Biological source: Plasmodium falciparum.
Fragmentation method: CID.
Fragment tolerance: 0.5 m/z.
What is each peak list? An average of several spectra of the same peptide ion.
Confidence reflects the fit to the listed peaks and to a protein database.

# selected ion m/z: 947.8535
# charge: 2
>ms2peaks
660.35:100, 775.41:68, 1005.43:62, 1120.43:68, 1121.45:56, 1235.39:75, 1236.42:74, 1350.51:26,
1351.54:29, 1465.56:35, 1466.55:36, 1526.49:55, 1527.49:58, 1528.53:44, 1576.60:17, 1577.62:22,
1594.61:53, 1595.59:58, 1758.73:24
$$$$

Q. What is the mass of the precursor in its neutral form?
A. (m/z − 1.00728) × 2 = 1893.692 Da.

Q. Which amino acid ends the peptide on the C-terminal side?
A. Residue: arginine (R).

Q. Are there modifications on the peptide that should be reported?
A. No reportable modification.

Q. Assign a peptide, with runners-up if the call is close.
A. HYEDDDDDDDYQPPR
P(correct): 99%
Not ruled out: n/a

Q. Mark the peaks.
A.
ion	m/z
y5	660.35
y6	775.41
y8	1005.43
y9	1120.43
y9 iso1	1121.45
b10 or y10	1235.39
y11	1350.51
y12	1465.56
y12 iso1	1466.55
b12	1526.49
b12 iso1	1527.49
y13-H2O	1576.60
y13-NH3	1577.62
y13	1594.61

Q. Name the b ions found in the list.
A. b12.